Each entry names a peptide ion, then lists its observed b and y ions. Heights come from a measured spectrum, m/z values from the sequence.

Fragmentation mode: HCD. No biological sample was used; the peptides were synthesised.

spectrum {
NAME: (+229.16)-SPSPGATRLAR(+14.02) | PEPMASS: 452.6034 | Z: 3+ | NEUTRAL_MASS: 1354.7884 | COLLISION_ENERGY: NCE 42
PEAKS
189.135 : 970 y(1)
260.172 : 120 y(2)
315.706 : 60 y(5)(2+)
317.202 : 1000 b(1)
351.224 : 50 y(6)(2+)
373.256 : 330 y(3)
414.255 : 40 b(2)
428.262 : 600 y(8)(2+)
471.778 : 190 y(9)(2+)
492.277 : 150 b(8)(2+)
501.287 : 960 b(3)
520.304 : 830 y(10)(2+)
548.819 : 80 b(9)(2+)
584.338 : 40 b(10)(2+)
655.361 : 400 b(5)
726.398 : 90 b(6)
855.516 : 140 y(8)
942.548 : 40 y(9)
983.547 : 30 b(8)
}

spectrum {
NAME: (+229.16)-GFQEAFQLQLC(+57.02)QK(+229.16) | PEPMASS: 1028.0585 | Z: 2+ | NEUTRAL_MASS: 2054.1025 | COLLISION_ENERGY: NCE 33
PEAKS
287.192 : 333 b(1)
376.276 : 833 y(1)
434.260 : 500 b(2)
504.334 : 500 y(2)
562.319 : 500 b(3)
664.365 : 1000 y(3)
691.361 : 1000 b(4)
762.398 : 833 b(5)
777.449 : 667 y(4)
905.508 : 667 y(5)
909.467 : 667 b(6)
1018.592 : 667 y(6)
1037.525 : 833 b(7)
1146.650 : 333 y(7)
1150.609 : 500 b(8)
1278.668 : 333 b(9)
1293.719 : 333 y(8)
1364.756 : 333 y(9)
1391.752 : 167 b(10)
}

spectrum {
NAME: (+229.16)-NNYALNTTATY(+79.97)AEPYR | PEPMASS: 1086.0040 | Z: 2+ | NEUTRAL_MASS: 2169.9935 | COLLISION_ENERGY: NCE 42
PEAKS
175.119 : 600 y(1)
338.182 : 50 y(2)
344.213 : 560 b(1)
435.235 : 1000 y(3)
458.256 : 690 b(2)
564.278 : 70 y(4)
621.319 : 590 b(3)
635.315 : 110 y(5)
692.357 : 620 b(4)
805.441 : 280 b(5)
878.344 : 40 y(6)
919.484 : 230 b(6)
979.392 : 40 y(7)
1020.531 : 70 b(7)
1050.429 : 60 y(8)
1151.477 : 50 y(9)
1293.664 : 40 b(10)
}

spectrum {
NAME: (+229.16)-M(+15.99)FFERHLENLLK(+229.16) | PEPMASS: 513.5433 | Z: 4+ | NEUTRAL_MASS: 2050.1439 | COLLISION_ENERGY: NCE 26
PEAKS
245.184 : 100 y(2)(2+)
301.726 : 20 y(3)(2+)
358.747 : 10 y(4)(2+)
376.276 : 1000 y(1)
402.881 : 20 b(7)(3+)
445.895 : 160 b(8)(3+)
478.747 : 10 b(5)(2+)
483.910 : 650 b(9)(3+)
489.360 : 720 y(2)
521.604 : 300 b(10)(3+)
524.274 : 10 b(2)
547.276 : 100 b(6)(2+)
559.299 : 30 b(11)(3+)
602.444 : 60 y(3)
603.818 : 60 b(7)(2+)
668.339 : 170 b(8)(2+)
690.912 : 10 y(9)(2+)
716.487 : 50 y(4)
725.361 : 710 b(9)(2+)
781.903 : 390 b(10)(2+)
}

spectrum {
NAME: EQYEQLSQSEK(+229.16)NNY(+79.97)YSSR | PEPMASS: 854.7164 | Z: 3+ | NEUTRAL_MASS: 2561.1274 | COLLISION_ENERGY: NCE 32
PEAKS
175.119 : 70 y(1)
258.108 : 210 b(2)
262.151 : 30 y(2)
349.183 : 60 y(3)
421.172 : 140 b(3)
512.246 : 60 y(4)
550.214 : 40 b(4)
670.814 : 120 y(8)(2+)
735.335 : 70 y(9)(2+)
778.851 : 300 y(10)(2+)
842.880 : 80 y(11)(2+)
847.415 : 40 b(12)(2+)
869.319 : 50 y(6)
878.389 : 50 b(7)
886.396 : 1000 y(12)(2+)
942.938 : 430 y(13)(2+)
983.362 : 70 y(7)
1006.967 : 100 y(14)(2+)
1071.489 : 170 y(15)(2+)
1153.020 : 410 y(16)(2+)
}

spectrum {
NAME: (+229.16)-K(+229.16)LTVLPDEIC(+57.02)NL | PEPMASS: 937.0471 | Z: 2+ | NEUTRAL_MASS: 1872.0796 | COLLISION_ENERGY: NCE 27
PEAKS
132.102 : 10 y(1)
246.145 : 150 y(2)
406.175 : 750 y(3)
519.260 : 80 y(4)
555.886 : 50 b(6)(2+)
587.428 : 120 b(1)
613.400 : 800 b(7)(2+)
648.302 : 30 y(5)
677.921 : 1000 b(8)(2+)
700.512 : 90 b(2)
734.463 : 990 b(9)(2+)
801.560 : 90 b(3)
814.478 : 860 b(10)(2+)
860.382 : 470 y(7)
871.500 : 680 b(11)(2+)
900.628 : 380 b(4)
973.466 : 150 y(8)
1013.712 : 650 b(5)
1225.792 : 60 b(7)
1354.835 : 90 b(8)
1467.919 : 120 b(9)
}

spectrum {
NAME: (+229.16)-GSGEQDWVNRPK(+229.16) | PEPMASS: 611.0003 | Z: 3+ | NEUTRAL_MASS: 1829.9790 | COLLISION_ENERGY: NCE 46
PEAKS
237.168 : 40 y(2)(2+)
287.192 : 140 b(1)
372.240 : 30 y(4)(2+)
374.224 : 140 b(2)
376.276 : 270 y(1)
421.774 : 30 y(5)(2+)
431.245 : 230 b(3)
473.328 : 990 y(2)
514.814 : 340 y(6)(2+)
560.288 : 430 b(4)
572.327 : 30 y(7)(2+)
629.430 : 20 y(3)
636.357 : 30 y(8)(2+)
679.836 : 20 b(10)(2+)
688.346 : 160 b(5)
729.389 : 10 y(10)(2+)
743.473 : 70 y(4)
772.905 : 20 y(11)(2+)
803.373 : 1000 b(6)
842.541 : 50 y(5)
989.453 : 90 b(7)
1028.620 : 60 y(6)
1088.521 : 20 b(8)
1143.647 : 30 y(7)
1202.564 : 20 b(9)
1271.706 : 20 y(8)
}

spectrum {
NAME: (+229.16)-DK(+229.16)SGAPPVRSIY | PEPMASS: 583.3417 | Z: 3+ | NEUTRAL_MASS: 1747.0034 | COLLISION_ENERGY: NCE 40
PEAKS
182.081 : 70 y(1)
295.165 : 20 y(2)
345.197 : 180 b(1)
351.731 : 50 b(2)(2+)
367.713 : 20 y(6)(2+)
395.247 : 70 b(3)(2+)
416.240 : 40 y(7)(2+)
423.758 : 240 b(4)(2+)
459.276 : 1000 b(5)(2+)
507.803 : 230 b(6)(2+)
538.298 : 30 y(4)
556.329 : 50 b(7)(2+)
605.863 : 160 b(8)(2+)
637.367 : 10 y(5)
702.414 : 160 y(11)(2+)
734.420 : 140 y(6)
831.472 : 220 y(7)
846.509 : 30 b(4)
902.509 : 30 y(8)
917.546 : 80 b(5)
959.531 : 50 y(9)
1046.563 : 50 y(10)
}

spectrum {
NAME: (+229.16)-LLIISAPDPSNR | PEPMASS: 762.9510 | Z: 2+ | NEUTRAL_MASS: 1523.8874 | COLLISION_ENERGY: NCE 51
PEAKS
175.119 : 380 y(1)
289.162 : 70 y(2)
343.254 : 1000 b(1)
376.194 : 50 y(3)
456.338 : 760 b(2)
473.247 : 840 y(4)
569.422 : 300 b(3)
682.506 : 70 b(4)
769.539 : 30 b(5)
}

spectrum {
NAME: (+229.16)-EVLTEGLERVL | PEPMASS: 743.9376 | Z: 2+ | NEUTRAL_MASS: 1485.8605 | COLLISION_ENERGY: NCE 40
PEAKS
132.102 : 80 y(1)
231.170 : 210 y(2)
359.213 : 1000 b(1)
387.271 : 390 y(3)
458.281 : 600 b(2)
516.314 : 70 y(4)
571.365 : 440 b(3)
628.856 : 170 b(9)(2+)
672.413 : 300 b(4)
686.420 : 410 y(6)
801.456 : 210 b(5)
815.462 : 110 y(7)
858.477 : 550 b(6)
916.510 : 210 y(8)
971.561 : 120 b(7)
1029.594 : 140 y(9)
1100.604 : 120 b(8)
1128.662 : 230 y(10)
}